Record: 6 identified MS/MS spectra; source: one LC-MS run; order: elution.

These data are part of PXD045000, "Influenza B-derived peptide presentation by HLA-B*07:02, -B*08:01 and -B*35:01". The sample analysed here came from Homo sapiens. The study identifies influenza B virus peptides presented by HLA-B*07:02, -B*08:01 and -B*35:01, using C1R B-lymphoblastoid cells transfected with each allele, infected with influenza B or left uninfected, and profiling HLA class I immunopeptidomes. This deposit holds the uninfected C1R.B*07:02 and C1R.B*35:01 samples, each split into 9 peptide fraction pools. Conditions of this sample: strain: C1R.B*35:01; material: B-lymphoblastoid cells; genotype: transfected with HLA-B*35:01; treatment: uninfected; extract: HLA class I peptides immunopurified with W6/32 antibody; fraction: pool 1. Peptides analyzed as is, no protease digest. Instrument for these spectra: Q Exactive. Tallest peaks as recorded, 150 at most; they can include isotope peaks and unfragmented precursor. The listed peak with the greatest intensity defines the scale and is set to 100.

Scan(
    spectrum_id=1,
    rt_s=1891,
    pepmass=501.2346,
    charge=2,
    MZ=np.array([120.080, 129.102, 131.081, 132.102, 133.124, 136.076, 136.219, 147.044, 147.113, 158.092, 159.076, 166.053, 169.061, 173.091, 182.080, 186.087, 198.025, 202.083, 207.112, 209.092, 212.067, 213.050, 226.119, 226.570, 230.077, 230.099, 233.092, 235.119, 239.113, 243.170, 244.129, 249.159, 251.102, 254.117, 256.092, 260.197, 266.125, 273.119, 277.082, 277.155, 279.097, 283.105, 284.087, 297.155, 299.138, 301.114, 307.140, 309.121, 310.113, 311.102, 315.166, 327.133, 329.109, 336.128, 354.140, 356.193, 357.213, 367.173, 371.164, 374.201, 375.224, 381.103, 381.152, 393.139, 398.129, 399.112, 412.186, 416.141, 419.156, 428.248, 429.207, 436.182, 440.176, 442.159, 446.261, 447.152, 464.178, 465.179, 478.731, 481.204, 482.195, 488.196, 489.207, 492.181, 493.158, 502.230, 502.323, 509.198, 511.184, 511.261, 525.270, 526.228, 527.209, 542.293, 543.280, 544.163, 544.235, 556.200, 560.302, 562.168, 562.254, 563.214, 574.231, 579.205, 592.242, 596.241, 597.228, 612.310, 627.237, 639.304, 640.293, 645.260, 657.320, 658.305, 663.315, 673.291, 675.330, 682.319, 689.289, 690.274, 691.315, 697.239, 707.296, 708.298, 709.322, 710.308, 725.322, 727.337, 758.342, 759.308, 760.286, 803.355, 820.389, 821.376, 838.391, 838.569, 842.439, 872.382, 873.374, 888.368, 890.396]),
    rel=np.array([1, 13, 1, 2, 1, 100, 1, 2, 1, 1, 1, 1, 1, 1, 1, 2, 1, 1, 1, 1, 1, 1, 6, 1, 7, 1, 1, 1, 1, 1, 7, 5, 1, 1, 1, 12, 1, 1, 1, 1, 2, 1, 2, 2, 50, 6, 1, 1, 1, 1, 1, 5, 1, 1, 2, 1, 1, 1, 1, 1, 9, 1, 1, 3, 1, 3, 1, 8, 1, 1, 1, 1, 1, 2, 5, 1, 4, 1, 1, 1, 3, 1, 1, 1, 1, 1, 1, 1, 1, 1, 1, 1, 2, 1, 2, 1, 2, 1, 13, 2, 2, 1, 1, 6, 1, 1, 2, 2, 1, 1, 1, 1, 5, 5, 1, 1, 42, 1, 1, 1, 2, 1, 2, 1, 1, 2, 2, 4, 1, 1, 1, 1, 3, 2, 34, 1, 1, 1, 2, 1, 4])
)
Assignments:
- y1, 132.102
- imm. Y, 136.076
- internal-NA-CO, 158.092
- internal-NA, 186.087
- internal-DN-CO, 202.083
- internal-DN, 230.077
- y2-NH3, 243.170
- internal-DK, 244.129
- internal-YD-CO, 251.102
- y2, 260.197
- internal-YD, 279.097
- a2, 299.138
- internal-DNA, 301.114
- b2-H2O, 309.121
- internal-ADK, 315.166
- b2, 327.133
- y3-H2O, 357.213
- y3, 375.224
- internal-YDN, 393.139
- internal-DNAD, 416.141
- y4-H2O, 428.248
- internal-NADK, 429.207
- b3, 442.159
- y4, 446.261
- internal-YDNA, 464.178
- internal-YDNA iso1, 465.179
- y5-H2O, 542.293
- y5-NH3, 543.280
- b4, 556.200
- y5, 560.302
- b5, 627.237
- y6-H2O, 657.320
- y6-NH3, 658.305
- y6, 675.330
- y7-H2O, 820.389
- y7, 838.391
Top hit: YYDNADKL
Certainty: confident, 99%

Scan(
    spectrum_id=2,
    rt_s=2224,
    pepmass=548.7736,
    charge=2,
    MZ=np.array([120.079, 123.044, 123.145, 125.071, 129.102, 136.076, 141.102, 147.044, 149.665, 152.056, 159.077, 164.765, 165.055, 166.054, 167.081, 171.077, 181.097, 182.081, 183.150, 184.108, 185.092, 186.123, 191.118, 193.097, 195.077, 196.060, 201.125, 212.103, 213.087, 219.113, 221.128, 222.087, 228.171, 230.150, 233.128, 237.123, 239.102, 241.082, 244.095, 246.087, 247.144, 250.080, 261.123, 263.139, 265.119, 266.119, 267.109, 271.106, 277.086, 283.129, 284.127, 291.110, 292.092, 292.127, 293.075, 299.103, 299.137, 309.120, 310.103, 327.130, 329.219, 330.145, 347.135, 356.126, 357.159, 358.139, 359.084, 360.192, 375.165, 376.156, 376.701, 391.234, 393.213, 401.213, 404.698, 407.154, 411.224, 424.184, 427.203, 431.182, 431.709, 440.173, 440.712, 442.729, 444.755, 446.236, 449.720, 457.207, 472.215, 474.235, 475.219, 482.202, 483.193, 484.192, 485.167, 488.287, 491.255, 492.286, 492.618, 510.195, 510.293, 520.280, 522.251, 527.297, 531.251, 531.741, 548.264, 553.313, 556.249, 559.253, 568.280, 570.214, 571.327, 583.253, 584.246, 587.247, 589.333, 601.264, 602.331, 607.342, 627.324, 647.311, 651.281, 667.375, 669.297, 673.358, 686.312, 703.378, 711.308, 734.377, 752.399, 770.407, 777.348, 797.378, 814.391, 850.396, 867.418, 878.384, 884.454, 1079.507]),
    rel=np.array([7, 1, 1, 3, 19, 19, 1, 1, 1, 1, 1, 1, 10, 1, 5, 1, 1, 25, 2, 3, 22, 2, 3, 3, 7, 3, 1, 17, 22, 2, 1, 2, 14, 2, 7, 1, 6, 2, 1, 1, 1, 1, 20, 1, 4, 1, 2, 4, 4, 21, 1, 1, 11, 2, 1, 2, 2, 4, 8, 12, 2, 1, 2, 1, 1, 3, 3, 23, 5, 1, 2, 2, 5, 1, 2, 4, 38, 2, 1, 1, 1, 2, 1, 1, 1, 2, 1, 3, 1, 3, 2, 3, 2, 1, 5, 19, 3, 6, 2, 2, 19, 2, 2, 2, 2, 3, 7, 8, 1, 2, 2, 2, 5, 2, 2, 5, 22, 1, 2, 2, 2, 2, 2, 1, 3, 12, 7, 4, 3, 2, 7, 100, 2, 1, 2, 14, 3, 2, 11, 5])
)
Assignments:
- imm. Y, 136.076
- y1, 182.081
- internal-PN-CO, 184.108
- a2, 185.092
- b2-H2O, 195.077
- internal-PN, 212.103
- b2, 213.087
- internal-VK, 228.171
- internal-KT, 230.150
- internal-PY-CO, 233.128
- internal-PY, 261.123
- internal-YV, 263.139
- y2-H2O, 265.119
- y2, 283.129
- a3, 299.137
- b3-H2O, 309.120
- b3-NH3, 310.103
- b3, 327.130
- internal-VKT, 329.219
- internal-PYV, 360.192
- internal-NPY, 375.165
- y6-H2O 2+, 376.701
- internal-YVK, 391.234
- y3-H2O, 393.213
- b4-NH3, 407.154
- y3, 411.224
- b4, 424.184
- y7 2+, 442.729
- b8-NH3 2+, 449.720
- internal-NPYV, 474.235
- internal-PYVK, 488.287
- y8 2+, 491.255
- y4-H2O, 492.286
- y4, 510.293
- a5, 559.253
- b5-NH3, 570.214
- b5, 587.247
- internal-PYVKT, 589.333
- y5, 673.358
- b6, 686.312
- y6-H2O, 752.399
- y6, 770.407
- b7-NH3, 797.378
- y7-NH3, 867.418
- y7, 884.454
Top hit: DPNPYVKTY
Certainty: confident, 99%

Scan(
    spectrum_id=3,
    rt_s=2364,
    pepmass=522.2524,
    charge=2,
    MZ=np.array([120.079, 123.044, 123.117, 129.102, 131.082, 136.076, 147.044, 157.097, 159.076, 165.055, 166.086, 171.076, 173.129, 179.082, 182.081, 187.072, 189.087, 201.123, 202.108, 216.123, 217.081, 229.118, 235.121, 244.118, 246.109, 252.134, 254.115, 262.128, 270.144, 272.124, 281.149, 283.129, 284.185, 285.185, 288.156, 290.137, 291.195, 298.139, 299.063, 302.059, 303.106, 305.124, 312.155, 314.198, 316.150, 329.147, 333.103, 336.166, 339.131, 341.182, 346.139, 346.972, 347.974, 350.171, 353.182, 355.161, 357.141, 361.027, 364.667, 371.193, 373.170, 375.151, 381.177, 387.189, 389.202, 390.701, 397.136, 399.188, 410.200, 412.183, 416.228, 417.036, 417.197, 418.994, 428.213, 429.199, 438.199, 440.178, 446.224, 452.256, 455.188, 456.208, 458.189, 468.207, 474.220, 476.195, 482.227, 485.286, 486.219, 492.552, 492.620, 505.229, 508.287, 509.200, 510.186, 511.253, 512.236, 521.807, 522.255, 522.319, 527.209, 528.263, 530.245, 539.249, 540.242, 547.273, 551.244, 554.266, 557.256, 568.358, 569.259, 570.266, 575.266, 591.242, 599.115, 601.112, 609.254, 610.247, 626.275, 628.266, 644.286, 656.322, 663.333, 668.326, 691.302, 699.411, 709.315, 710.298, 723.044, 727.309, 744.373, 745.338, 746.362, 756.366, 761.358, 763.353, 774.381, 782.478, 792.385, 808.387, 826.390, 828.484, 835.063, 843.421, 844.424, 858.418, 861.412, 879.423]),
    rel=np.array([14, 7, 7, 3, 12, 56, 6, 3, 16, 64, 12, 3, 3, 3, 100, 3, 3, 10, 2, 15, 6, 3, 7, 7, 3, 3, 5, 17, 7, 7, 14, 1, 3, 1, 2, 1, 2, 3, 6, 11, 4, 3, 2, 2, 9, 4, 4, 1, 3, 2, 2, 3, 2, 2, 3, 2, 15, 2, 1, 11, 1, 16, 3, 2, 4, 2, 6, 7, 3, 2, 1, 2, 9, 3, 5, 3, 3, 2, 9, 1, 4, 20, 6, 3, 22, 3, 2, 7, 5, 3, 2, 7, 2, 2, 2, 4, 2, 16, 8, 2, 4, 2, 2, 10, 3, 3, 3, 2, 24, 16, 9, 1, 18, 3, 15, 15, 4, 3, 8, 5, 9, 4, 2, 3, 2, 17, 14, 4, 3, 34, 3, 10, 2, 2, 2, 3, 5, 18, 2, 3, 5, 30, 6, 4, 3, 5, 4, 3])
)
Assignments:
- a2, 131.082
- imm. Y, 136.076
- b2, 159.076
- y1, 182.081
- b3, 246.109
- internal-VTS-H2O, 270.144
- internal-TST-H2O, 272.124
- y2, 281.149
- internal-VTS, 288.156
- internal-TST, 290.137
- internal-SEV-H2O, 298.139
- internal-SEV, 316.150
- b4-H2O, 357.141
- b4, 375.151
- internal-ASEV, 387.189
- internal-VTST, 389.202
- internal-SEVT, 417.197
- a5, 446.224
- b5-H2O, 456.208
- b5, 474.220
- a6, 547.273
- b6-H2O, 557.256
- b6, 575.266
- b7-H2O, 644.286
- b8-H2O, 745.338
- b8, 763.353
Top hit: SASEVTSTVY
Certainty: confident, 99%

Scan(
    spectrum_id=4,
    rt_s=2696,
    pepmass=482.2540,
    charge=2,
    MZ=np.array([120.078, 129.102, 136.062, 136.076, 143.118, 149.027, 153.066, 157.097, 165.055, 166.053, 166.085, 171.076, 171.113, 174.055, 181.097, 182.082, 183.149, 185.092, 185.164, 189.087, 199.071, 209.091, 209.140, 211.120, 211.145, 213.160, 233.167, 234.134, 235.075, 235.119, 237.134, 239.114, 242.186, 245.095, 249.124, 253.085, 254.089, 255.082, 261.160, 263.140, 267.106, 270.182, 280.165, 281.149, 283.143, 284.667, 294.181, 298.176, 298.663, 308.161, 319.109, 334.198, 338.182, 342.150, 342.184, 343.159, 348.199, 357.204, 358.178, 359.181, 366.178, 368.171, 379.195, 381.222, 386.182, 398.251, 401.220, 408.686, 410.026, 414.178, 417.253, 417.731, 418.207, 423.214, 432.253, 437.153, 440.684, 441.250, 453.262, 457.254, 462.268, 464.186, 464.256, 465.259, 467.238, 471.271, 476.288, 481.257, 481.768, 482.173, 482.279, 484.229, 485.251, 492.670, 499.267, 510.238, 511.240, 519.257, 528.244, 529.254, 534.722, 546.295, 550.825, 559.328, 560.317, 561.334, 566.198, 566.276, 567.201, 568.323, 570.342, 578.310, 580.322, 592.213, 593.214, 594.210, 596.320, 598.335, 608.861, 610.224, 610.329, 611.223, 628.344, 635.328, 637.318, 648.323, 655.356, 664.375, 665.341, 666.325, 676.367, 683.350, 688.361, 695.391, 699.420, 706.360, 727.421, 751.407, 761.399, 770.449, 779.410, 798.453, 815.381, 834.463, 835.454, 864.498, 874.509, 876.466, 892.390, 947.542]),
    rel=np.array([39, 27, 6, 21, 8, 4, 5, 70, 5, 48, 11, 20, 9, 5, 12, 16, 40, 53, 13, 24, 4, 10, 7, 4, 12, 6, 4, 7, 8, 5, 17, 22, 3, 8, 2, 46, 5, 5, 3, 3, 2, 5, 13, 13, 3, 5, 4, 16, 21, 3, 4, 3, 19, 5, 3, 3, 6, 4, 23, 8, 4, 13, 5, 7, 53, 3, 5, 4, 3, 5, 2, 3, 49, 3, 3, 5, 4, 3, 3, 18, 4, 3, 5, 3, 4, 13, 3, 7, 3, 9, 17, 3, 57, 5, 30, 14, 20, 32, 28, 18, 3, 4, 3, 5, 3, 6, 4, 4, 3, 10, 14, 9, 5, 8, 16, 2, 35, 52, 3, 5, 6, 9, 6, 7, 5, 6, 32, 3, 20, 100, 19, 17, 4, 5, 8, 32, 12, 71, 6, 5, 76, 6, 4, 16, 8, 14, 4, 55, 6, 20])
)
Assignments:
- imm. Y, 136.076
- a2, 157.097
- y1, 182.082
- b2, 185.092
- y2-H2O, 263.140
- a3, 270.182
- b3-H2O, 280.165
- y2, 281.149
- b3, 298.176
- internal-THV, 338.182
- internal-FTH-H2O, 368.171
- internal-FTH, 386.182
- y3, 418.207
- internal-FTHV, 485.251
- internal-IFTH, 499.267
- y4, 519.257
- b5, 546.295
- internal-PIFTH, 596.320
- a6, 655.356
- b6-H2O, 665.341
- y5, 666.325
- b6, 683.350
- internal-PIFTHV, 695.391
- y6-H2O, 761.399
- y6, 779.410
- y7, 876.466
Top hit: SPIFTHVY
Certainty: confident, 99%

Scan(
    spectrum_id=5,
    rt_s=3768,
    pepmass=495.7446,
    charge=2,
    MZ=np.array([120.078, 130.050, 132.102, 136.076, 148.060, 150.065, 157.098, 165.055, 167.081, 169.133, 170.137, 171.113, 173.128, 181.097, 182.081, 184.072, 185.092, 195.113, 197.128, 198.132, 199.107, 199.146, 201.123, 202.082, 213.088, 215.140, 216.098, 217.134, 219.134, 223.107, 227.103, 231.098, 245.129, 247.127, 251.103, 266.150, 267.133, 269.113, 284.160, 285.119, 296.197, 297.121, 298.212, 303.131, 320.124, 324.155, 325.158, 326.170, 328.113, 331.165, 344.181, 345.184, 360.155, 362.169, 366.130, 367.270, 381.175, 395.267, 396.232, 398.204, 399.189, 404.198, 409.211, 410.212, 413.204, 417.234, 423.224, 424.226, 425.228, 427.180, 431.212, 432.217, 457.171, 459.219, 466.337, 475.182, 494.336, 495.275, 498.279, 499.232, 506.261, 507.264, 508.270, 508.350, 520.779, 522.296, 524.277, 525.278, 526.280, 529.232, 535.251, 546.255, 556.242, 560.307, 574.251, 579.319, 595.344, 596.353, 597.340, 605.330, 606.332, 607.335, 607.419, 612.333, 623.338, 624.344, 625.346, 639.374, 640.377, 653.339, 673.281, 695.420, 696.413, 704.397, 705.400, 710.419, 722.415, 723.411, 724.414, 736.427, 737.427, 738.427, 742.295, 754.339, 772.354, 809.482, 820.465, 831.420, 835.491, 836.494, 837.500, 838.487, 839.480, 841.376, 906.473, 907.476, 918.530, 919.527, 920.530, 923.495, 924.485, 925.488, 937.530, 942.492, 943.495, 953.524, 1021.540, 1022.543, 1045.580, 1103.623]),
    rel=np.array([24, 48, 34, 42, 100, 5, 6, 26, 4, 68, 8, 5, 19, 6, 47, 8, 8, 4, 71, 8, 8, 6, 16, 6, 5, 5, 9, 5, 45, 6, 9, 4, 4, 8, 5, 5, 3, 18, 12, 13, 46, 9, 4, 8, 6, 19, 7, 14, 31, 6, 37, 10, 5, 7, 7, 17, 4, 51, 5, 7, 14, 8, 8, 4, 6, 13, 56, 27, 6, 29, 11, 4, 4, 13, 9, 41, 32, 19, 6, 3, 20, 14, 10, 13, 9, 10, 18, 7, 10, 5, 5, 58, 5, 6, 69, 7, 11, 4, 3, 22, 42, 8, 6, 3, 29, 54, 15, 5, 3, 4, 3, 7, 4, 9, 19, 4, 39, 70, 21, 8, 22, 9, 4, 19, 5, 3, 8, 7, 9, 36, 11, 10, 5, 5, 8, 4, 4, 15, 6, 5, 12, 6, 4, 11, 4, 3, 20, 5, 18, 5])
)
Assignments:
- y1, 132.102
- y2-H2O, 201.123
- a2, 217.134
- y2, 219.134
- b2, 245.129
- b3, 360.155
- y4, 417.234
- b4-H2O, 457.171
- b4, 475.182
- a5, 546.255
- b5-H2O, 556.242
- b5, 574.251
- b7-H2O, 754.339
- b7, 772.354
- b8-H2O, 841.376
Top hit: FPDDVPTSL
Certainty: fairly confident, 90%
Another precursor seems to contribute: VPVVVIDSY, 2+, precursor 495.78. Ions: y1 182.081, b2 197.128, y2 269.113, b3 296.197, b4 395.267, b5 494.336, b6 607.419, b8 809.482

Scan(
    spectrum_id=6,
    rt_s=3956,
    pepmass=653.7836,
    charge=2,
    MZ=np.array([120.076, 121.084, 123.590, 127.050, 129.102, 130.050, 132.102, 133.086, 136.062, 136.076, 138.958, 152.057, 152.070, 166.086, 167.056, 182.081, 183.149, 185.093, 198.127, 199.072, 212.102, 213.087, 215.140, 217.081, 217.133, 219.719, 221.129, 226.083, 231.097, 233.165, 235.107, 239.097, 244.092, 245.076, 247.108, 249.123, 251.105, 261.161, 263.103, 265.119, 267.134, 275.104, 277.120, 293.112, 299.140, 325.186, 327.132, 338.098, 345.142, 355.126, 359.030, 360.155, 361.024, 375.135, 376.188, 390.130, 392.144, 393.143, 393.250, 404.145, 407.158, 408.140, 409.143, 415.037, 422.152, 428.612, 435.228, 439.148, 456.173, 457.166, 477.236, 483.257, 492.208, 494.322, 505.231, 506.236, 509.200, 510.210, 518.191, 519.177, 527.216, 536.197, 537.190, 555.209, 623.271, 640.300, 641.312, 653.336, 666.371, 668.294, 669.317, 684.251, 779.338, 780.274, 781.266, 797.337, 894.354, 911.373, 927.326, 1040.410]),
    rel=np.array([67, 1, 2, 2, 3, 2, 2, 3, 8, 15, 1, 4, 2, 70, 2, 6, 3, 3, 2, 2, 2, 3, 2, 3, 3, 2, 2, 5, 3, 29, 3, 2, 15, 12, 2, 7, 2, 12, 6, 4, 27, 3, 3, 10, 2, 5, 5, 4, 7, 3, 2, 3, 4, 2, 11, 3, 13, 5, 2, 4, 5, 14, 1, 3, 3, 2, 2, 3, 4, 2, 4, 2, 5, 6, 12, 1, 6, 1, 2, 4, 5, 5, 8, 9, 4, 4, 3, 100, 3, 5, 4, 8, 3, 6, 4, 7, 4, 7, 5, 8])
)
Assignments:
- imm. Y, 136.076
- y1, 166.086
- a2, 233.165
- y2-H2O, 249.123
- b2, 261.161
- y2, 267.134
- internal-NET-H2O, 327.132
- internal-NET, 345.142
- b3, 376.188
- internal-DEY-H2O, 390.130
- internal-FDE, 392.144
- internal-FDE iso1, 393.143
- internal-YEN, 407.158
- internal-DEY, 408.140
- internal-DEY iso1, 409.143
- a4, 477.236
- y4-H2O, 492.208
- b4, 505.231
- b4 iso1, 506.236
- internal-EYEN, 536.197
- internal-FDEY, 555.209
- a5, 640.300
- b5, 668.294
- b6, 797.337
- b7-NH3, 894.354
- b7, 911.373
Top hit: IFDEYENETF
Certainty: confident, 99%